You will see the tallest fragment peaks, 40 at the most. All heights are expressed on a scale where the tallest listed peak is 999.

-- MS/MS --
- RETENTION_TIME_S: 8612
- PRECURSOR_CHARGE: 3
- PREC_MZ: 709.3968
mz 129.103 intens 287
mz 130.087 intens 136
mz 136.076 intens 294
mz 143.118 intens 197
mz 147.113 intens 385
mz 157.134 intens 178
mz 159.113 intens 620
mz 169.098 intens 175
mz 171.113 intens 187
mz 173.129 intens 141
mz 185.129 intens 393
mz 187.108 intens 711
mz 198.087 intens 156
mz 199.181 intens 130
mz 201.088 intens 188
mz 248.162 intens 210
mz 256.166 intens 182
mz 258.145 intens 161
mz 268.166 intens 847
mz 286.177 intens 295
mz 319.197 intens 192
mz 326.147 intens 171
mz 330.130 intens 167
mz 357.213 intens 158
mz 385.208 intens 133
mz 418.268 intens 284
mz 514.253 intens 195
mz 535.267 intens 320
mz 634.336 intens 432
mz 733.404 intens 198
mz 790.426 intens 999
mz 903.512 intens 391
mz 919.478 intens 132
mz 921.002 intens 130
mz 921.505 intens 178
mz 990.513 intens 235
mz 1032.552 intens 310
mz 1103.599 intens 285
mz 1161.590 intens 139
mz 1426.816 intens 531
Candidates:
1) VSVAGGTQPLLLAKEEDVATK | 99%
Chemical formula: C93H160N24O32
Source protein: Zinc finger homeobox protein 4 (ZFHX4, Q86UP3)
Position in protein: 1136-1156
Species: Homo sapiens
Order not shown by the fragments: V1-S2, G5-Q8, P9-L11, K14-D17
What each peak is:
129.10 y1-H2O
130.09 y1-NH3
143.12 int. VA-CO
147.11 y1
157.13 int. LA-CO
159.11 a2
169.10 b2-H2O
171.11 int. VA
185.13 int. LA
187.11 b2
248.16 y2
258.15 y5-H2O^2
268.17 b3-H2O
286.18 b3
319.20 y3
357.21 b4
418.27 y4
919.48 y8
921.00 y18^2
921.51 y18^2 M+1
990.51 y9
1103.60 y10
1426.82 y13

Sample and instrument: The origin of the sample is Homo sapiens. Experimental condition: strain: HEK293T; material: cells; method: Q Exactive, data-dependent MS/MS. MS2 fragmentation method: HCD.